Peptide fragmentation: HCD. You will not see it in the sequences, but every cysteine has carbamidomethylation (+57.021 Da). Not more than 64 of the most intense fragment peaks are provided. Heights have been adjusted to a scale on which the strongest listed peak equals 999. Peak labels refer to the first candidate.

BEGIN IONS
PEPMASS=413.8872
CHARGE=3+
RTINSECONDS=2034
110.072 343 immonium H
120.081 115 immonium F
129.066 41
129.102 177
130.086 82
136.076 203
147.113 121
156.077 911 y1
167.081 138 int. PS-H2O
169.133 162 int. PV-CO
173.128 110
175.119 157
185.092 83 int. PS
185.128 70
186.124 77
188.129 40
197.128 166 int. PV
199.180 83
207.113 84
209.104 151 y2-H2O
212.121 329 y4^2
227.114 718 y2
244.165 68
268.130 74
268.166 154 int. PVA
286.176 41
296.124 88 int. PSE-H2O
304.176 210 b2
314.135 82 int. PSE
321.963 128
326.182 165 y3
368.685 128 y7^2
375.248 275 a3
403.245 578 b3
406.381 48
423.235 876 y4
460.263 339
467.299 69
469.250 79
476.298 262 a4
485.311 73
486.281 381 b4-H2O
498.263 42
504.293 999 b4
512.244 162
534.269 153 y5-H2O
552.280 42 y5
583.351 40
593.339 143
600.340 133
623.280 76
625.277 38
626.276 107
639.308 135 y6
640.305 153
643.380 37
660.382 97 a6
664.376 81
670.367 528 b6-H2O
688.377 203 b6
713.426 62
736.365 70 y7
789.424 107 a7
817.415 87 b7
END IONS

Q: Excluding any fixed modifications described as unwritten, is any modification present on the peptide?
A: No, none to report.

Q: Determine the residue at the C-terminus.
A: H, that is, histidine.

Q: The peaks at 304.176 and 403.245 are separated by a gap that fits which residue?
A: The gap amounts to 99.069; the matching residue is valine (V) at residue mass 99.068.

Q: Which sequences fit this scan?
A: RFVTPSEPVAH
Confidence: 0.99
Other possibilities: n/a

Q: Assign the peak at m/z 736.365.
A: That's y7 at m/z 736.365, in other words the last 7 residues (PSEPVAH), charge 1+.

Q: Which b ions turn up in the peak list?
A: b2, b3, b4, b6 and b7.